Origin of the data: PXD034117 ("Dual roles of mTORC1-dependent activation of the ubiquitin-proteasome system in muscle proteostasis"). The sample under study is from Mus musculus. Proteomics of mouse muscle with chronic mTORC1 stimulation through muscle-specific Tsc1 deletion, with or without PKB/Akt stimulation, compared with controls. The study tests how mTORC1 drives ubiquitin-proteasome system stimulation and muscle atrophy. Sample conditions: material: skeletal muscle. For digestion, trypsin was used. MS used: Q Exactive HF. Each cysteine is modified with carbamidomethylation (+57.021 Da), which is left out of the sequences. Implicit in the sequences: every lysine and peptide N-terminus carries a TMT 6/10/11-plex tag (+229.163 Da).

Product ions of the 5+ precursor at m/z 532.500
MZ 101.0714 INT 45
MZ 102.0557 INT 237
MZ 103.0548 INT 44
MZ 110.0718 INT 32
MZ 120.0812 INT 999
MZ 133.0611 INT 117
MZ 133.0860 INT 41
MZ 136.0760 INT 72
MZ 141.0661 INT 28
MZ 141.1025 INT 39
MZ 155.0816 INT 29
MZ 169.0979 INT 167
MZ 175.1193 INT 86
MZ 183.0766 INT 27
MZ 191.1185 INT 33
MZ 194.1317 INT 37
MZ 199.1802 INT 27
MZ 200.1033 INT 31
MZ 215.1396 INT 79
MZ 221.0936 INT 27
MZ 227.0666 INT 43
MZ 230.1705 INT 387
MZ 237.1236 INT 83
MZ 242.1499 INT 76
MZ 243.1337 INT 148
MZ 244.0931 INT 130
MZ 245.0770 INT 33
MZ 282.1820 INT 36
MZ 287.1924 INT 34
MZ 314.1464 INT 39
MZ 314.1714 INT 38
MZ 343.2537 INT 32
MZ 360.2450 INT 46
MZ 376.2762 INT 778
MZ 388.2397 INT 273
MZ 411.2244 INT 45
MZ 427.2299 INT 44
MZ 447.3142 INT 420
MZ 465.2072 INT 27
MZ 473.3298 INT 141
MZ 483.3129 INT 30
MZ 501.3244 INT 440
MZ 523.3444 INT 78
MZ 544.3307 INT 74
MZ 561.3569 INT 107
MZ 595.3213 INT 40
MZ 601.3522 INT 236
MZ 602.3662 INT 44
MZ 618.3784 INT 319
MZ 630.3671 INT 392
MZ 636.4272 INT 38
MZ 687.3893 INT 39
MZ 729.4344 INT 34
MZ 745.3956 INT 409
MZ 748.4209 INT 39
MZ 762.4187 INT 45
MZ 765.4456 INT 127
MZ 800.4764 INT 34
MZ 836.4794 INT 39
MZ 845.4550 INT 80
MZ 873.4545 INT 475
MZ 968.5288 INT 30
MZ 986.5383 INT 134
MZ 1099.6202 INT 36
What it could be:
* GTLEDQIIQANPALEAFGNAK (prob. 99%)
Mods: only the fixed ones
Chemical formula: C112[13C]8H194N28[15N]2O37
Monoisotopic mass: 2657.4430 Da
Share of listed intensity explained: 87%
Cleavages seen: 14 of 20
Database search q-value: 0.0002
Order not shown by the fragments: Q9-E15
Fragment annotation: Q immonium (101.0714) | E immonium (102.0557) | F immonium (120.0812) | internal PA-CO (141.1025) | internal PA (169.0979) | internal QA (200.1033) | internal TL (215.1396) | internal ED-H2O (227.0666) | intact tag (230.1705) | internal QI (242.1499) | internal LE (243.1337) | internal DQ (244.0931) | internal ED (245.0770) | internal PAL (282.1820) | b1 (287.1924) | internal QAN (314.1464) | internal ALE (314.1714) | a2 (360.2450) | y1 (376.2762) | b2 (388.2397) | internal PALE (411.2244) | internal IQAN (427.2299) | y2 (447.3142) | a3 (473.3298) | b3-H2O (483.3129) | b3 (501.3244) | y3-NH3 (544.3307) | y3 (561.3569) | y4-NH3 (601.3522) | y4 (618.3784) | b4 (630.3671) | b5 (745.3956) | y5-NH3 (748.4209) | y5 (765.4456) | y6 (836.4794) | a6 (845.4550) | b6 (873.4545) | b7-H2O (968.5288) | b7 (986.5383) | b8 (1099.6202)